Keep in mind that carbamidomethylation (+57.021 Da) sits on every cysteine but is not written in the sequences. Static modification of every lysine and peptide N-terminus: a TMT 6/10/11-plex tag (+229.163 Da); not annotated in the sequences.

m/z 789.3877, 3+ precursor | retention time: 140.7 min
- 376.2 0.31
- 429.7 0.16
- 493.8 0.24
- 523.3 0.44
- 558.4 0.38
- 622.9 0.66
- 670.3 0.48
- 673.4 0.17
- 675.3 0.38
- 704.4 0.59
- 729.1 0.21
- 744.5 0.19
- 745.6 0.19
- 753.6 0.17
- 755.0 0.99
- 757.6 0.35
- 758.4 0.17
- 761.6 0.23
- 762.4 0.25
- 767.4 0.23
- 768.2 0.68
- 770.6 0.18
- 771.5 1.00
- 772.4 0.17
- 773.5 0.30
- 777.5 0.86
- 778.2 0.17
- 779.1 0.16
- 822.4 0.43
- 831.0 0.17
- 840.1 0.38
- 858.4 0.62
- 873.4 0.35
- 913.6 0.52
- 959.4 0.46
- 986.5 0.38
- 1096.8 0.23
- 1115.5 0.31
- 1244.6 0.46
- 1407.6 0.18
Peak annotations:
- 376.2: y1
- 523.3: y2
- 670.3: y3
- 771.5: y4
- 858.4: y5
- 429.7: y5^2
- 959.4: y6
- 673.4: b4
- 744.5: b5
- 873.4: b6
- 986.5: b7
- 493.8: b7^2
- 1115.5: b8
- 558.4: b8^2
- 1244.6: b9
- 622.9: b9^2
- 1407.6: b10
- 704.4: b10^2
- 755.0: b11^2
- 840.1: b13-18^2
- 913.6: b14-18^2
- 772.4: y4+i
Ranking:
  NISEAELEEYTSTM[+15.9949]M[+15.9949]K | 99%
Error: -0.9 ppm | Bonds covered: 12 of 15 | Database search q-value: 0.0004 | Protein's organism: Mus musculus | Neutral mass: 2365.141 Da

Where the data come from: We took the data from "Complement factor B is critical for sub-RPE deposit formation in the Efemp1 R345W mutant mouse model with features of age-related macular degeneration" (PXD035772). Sampled organism(s): Mus musculus. Proteins were proteolysed with trypsin. Spectra were recorded on Orbitrap Fusion Lumos using CID fragmentation. Fragment m/z values are accurate only to about 0.5.